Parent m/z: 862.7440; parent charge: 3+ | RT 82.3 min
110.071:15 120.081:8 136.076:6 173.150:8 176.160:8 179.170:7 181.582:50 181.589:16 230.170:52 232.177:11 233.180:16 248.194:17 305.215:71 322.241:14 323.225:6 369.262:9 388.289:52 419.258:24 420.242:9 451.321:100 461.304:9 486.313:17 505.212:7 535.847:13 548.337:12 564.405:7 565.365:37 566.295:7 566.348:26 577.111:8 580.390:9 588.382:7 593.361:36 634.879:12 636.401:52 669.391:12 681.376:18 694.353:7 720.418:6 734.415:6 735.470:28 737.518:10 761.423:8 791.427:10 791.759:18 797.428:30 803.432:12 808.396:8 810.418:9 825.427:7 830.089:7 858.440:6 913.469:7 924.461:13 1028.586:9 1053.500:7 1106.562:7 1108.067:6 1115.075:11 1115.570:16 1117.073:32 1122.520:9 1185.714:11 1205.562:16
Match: [+304.2071]-K[+304.2071]FSVDT[+79.9663]S[+79.9663]ENEDDK[+304.2071] [0.99]
Mass error: -0.7 ppm
Explained intensity: 35%
Cleavages seen: 10 of 12
From protein: KS1 protein (PF3D7_1441100, Q8IL59)
Taxon: Plasmodium falciparum
Order taken from the database: F2-S3, T6-S7
Peak labels: 451.321 [y1] | 566.348 [y2] | 681.376 [y3] | 810.418 [y4] | 924.461 [y5] | 1053.500 [y6] | 737.518 [b1] | 369.262 [b1++] | 486.313 [b3++] | 535.847 [b4++] | 1185.714 [b5] | 593.361 [b5++] | 548.337 [y2-H2O] | 1122.520 [y7-H3PO4] | 634.879 [b6-H3PO4++] | 830.089 [precursor-H3PO4+++] | 120.081 [immonium F] | 305.215 [cleaved tag]

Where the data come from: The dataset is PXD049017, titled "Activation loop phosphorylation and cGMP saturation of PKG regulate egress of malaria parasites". Sample species: Plasmodium falciparum 3D7. The protease here was trypsin. Mass spectrometer Orbitrap Eclipse, fragmentation HCD.